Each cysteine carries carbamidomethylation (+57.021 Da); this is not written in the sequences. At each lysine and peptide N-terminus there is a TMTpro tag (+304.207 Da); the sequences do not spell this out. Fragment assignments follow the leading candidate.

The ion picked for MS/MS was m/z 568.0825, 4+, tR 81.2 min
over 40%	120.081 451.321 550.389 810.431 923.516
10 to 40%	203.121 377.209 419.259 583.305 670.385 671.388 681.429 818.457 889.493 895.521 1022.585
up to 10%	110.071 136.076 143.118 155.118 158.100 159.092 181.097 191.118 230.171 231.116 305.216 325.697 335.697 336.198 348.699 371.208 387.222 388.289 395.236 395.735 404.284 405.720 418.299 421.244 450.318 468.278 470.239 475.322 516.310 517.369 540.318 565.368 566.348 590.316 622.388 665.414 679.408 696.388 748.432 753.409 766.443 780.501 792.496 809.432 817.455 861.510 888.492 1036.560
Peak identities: 120.081 (imm F); 451.321 (y1); 889.493 (y15-17(2+)); 305.216 (intact tag); 566.348 (y2); 766.443 (b5); 748.432 (b5-18); 475.322 (b2); 404.284 (b1); 665.414 (y3); 679.408 (b4); 622.388 (b3); 861.510 (b6-18)
Peptide: VAFGSLAANGPTTLVDK
Chance of being right: 0.99
PTMs: only the fixed ones
Intensity explained: 30%
Cleavages seen: 8 of 16
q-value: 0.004
Observed mass: 2268.301 Da
Order not fixed by the main ion series: L6-L14

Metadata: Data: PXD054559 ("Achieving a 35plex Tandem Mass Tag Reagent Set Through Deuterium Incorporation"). The sample is from Homo sapiens. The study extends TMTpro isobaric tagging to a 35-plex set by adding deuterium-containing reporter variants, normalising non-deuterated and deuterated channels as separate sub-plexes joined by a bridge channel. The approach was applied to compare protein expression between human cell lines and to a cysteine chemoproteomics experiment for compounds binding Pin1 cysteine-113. Sample conditions: material: cells. The sample was digested using trypsin. Fragment ions were generated by HCD.